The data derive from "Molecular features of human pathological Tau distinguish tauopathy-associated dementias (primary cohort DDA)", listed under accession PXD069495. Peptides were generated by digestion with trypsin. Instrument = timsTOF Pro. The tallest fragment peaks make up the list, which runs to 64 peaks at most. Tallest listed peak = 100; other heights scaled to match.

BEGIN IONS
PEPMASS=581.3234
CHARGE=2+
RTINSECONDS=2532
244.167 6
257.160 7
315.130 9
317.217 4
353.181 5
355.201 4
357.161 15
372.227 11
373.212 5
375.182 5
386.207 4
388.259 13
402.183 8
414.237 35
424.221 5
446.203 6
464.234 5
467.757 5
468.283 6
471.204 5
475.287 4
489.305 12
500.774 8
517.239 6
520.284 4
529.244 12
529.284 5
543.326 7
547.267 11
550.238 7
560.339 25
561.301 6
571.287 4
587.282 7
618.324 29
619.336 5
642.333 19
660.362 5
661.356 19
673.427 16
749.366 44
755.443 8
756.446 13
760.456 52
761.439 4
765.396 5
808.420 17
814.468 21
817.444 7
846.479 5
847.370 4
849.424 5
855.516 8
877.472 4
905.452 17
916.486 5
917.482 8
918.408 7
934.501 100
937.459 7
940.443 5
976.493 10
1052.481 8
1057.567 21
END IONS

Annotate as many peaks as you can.
257.160 y2-18 | 373.212 int SLAT | 388.259 y3 | 402.183 b3 | 414.237 int ATIQ | 467.757 y8^2 | 471.204 b4-18 | 489.305 y4 | 560.339 y5 | 673.427 y6 | 760.456 y7 | 916.486 y8-18 | 917.482 y8-17 | 934.501 y8

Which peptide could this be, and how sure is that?
NIC[+71.0371]SLATIQK (prob. 0.99)